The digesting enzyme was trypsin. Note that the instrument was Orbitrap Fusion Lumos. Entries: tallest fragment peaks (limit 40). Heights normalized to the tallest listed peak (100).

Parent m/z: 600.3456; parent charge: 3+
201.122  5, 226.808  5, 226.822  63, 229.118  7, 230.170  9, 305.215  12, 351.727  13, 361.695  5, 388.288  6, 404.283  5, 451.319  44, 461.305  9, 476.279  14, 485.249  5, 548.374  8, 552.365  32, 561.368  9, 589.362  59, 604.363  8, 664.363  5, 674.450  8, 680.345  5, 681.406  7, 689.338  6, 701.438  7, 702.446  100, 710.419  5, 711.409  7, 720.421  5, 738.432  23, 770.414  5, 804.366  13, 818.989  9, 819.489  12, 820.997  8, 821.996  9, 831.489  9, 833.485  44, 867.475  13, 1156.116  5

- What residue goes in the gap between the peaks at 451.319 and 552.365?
  The match is threonine (T): gap 101.046, residue mass 101.048.

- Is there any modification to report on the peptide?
  Yep: a TMTpro tag on the N-terminus and a TMTpro tag on K11.

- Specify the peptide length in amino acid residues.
  It contains 11 residues.

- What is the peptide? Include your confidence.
  [TMTpro]-NGLLMVEGETK[TMTpro] (secure)

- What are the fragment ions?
  internal-VE-CO 201.122
internal-VE 229.118
cleaved tag 305.215
y1 451.319
b2 476.279
y2 552.365
a3 561.368
b3 589.362
a4 674.450
y3 681.406
b4 702.446
y4-H2O 720.421
y4 738.432
b5 833.485
y5 867.475